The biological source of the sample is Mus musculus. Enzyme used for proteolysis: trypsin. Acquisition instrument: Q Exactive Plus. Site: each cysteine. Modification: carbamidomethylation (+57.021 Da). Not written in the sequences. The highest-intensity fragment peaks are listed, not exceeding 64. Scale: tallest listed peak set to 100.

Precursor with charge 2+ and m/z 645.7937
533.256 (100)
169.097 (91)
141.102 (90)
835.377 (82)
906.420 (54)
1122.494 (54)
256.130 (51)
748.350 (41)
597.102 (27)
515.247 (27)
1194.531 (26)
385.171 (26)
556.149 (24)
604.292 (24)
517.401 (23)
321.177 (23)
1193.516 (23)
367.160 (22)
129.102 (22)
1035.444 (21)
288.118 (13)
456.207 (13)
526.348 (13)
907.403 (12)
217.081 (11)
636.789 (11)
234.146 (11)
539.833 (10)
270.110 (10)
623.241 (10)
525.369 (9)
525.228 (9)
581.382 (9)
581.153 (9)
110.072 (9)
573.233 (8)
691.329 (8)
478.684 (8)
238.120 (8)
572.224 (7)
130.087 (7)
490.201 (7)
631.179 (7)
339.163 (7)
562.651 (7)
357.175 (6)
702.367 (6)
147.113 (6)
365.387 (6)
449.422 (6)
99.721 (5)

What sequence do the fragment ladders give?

Precursor record: m/z 645.7937 | charge 2+ | neutral mass 1289.573 Da.

Here is the y series, read from the C-terminus and starting from water plus a proton (19.018):
y1 147.113: +128.095 = K
y2 234.146: +87.033 = S
y3 321.177: +87.031 = S
y5 533.256: +212.079 = possibly D + P
y6 604.292: +71.036 = A
y7 691.329: +87.037 = S
y8 748.350: +57.021 = G
y9 835.377: +87.027 = S
y10 906.420: +71.043 = A
y11 1035.444: +129.024 = E
y12 1122.494: +87.050 = S
y13 1193.516: +71.022 = A
From the final y ion to the full peptide (MH+): 97.06 = P

From a start of one proton (1.007), the b ions read from the N-terminal end:
b2 169.097: +168.090 = possibly A + P
b3 256.130: +87.033 = S
b4 385.171: +129.041 = E
b5 456.207: +71.036 = A

These steps get as far as PASEASGSA(212.079 Da)SSK, leaving the gaps open.

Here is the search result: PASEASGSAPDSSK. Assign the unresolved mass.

212.079: PD, 212.080 by calculation
The whole peptide comes to 1289.574 Da, against 1289.573 measured.

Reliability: 0.99
Peak identities: 147.113 (y1), 234.146 (y2), 321.177 (y3), 533.256 (y5), 604.292 (y6), 691.329 (y7), 748.350 (y8), 835.377 (y9), 906.420 (y10), 1035.444 (y11), 1122.494 (y12), 1193.516 (y13), 169.097 (b2), 256.130 (b3), 385.171 (b4), 456.207 (b5), 129.102 (y1-H2O), 130.087 (y1-NH3), 515.247 (y5-H2O), 238.120 (b3-H2O), 367.160 (b4-H2O), 525.228 (b6-H2O), 141.102 (a2), 357.175 (a4), 636.789 (prec-H2O++), 217.081 (int. SE), 270.110 (int. ASE-H2O), 288.118 (int. ASE)